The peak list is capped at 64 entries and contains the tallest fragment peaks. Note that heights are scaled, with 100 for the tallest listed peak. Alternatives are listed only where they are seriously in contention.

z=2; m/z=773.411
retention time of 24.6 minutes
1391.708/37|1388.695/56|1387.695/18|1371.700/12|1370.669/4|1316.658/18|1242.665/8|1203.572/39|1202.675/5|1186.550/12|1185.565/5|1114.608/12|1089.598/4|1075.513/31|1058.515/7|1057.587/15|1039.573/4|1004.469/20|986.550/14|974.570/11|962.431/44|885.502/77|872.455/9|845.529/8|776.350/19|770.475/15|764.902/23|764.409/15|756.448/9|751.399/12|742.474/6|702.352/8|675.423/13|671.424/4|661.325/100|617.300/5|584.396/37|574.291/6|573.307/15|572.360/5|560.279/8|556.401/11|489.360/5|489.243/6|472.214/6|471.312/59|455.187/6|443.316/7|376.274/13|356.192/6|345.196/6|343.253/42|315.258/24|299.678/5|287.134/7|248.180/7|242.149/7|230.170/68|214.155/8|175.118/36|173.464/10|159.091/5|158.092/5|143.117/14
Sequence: (tmt)-LQIWDTAGQER
Estimated probability: 0.85
Could also be: (tmt)-LQLWDTAGQER - 0.10
I/L variants: identical fragment masses.
Molecular formula: C65[13C]4H109N18[15N]O21; Monoisotopic mass: 1544.8150 Da; Backbone bonds with an ion: 10 of 10; Measured neutral mass: 1544.807 Da
Ion assignments, assuming the first:
- 158.092: y(1)-NH3
- 159.091: imm W
- 175.118: y(1)
- 214.155: int QI-CO
- 230.170: tag ion
- 242.149: int QI
- 287.134: y(2)-NH3
- 315.258: a(1)
- 343.253: b(1)
- 443.316: a(2)
- 471.312: b(2)
- 472.214: y(4)-NH3
- 489.243: y(4)
- 556.401: a(3)
- 560.279: y(5)
- 584.396: b(3)
- 661.325: y(6)
- 764.409: precursor-H2O^2
- 764.902: precursor-NH3^2
- 770.475: b(4)
- 776.350: y(7)
- 885.502: b(5)
- 962.431: y(8)
- 986.550: b(6)
- 1039.573: b(7)-H2O
- 1057.587: b(7)
- 1075.513: y(9)
- 1114.608: b(8)
- 1185.565: y(10)-H2O
- 1186.550: y(10)-NH3
- 1203.572: y(10)
- 1242.665: b(9)
- 1371.700: b(10)

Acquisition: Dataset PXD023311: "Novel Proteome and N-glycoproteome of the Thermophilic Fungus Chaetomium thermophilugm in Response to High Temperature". Biological source: Thermochaetoides thermophila. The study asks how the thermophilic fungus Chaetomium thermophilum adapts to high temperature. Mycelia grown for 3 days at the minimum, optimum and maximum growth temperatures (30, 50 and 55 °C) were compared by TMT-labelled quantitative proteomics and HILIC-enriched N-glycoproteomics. The proteins underwent trypsin digestion. For these measurements the instrument was Q Exactive Plus and fragmentation was done by HCD.